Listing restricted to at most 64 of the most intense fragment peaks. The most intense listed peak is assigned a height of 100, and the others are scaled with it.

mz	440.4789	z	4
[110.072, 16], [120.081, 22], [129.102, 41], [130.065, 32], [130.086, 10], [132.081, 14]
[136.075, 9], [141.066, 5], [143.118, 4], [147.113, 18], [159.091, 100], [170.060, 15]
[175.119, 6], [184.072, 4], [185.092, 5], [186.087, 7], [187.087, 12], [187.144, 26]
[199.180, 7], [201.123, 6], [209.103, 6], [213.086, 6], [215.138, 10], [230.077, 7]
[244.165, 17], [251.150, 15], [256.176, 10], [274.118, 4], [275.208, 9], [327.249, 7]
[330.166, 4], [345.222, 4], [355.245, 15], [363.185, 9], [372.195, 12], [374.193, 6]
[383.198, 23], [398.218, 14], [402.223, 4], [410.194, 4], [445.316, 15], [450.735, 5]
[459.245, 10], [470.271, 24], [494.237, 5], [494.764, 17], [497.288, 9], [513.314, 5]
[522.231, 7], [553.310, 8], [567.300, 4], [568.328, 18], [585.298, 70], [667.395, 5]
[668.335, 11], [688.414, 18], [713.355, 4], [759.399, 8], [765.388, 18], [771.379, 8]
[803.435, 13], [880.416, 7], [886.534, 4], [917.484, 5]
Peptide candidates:
- RVVDDWANDGWGLKK, near certain
Modifications: none
Monoisotopic mass: 1757.8849 Da
Precursor error: +0.9 ppm
Explained intensity: 51%
Backbone bonds with an ion: 11 of 14
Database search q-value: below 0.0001
Precursor neutral mass: 1757.886 Da
Ion assignments:
[110.072, 16] "?", [120.081, 22] "b2-NH3²⁺", [129.102, 41] "y1-H2O", [130.065, 32] "?", [130.086, 10] "y1-NH3", [132.081, 14] "?"
[136.075, 9] "?", [141.066, 5] "?", [143.118, 4] "?", [147.113, 18] "y1", [159.091, 100] "imm. W", [170.060, 15] "?"
[175.119, 6] "?", [184.072, 4] "?", [185.092, 5] "?", [186.087, 7] "internal-AN", [187.087, 12] "?", [187.144, 26] "?"
[199.180, 7] "?", [201.123, 6] "?", [209.103, 6] "?", [213.086, 6] "?", [215.138, 10] "?", [230.077, 7] "internal-ND"
[244.165, 17] "?", [251.150, 15] "?", [256.176, 10] "b2", [274.118, 4] "?", [275.208, 9] "y2", [327.249, 7] "a3"
[330.166, 4] "?", [345.222, 4] "?", [355.245, 15] "b3", [363.185, 9] "?", [372.195, 12] "?", [374.193, 6] "?"
[383.198, 23] "?", [398.218, 14] "?", [402.223, 4] "y7²⁺", [410.194, 4] "?", [445.316, 15] "y4", [450.735, 5] "y8-NH3²⁺"
[459.245, 10] "y8²⁺", [470.271, 24] "b4", [494.237, 5] "?", [494.764, 17] "y9²⁺", [497.288, 9] "?", [513.314, 5] "?"
[522.231, 7] "?", [553.310, 8] "?", [567.300, 4] "?", [568.328, 18] "?", [585.298, 70] "b5", [667.395, 5] "?"
[668.335, 11] "?", [688.414, 18] "y6", [713.355, 4] "?", [759.399, 8] "?", [765.388, 18] "?", [771.379, 8] "b6"
[803.435, 13] "y7", [880.416, 7] "?", [886.534, 4] "?", [917.484, 5] "y8"

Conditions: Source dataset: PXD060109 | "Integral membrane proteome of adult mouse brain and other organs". Organism: Mus musculus. Sample conditions: genotype: wild type; material: lung; extract: integral membrane fraction (carbonate-extracted); time: adult. Proteins were subjected to digestion with trypsin.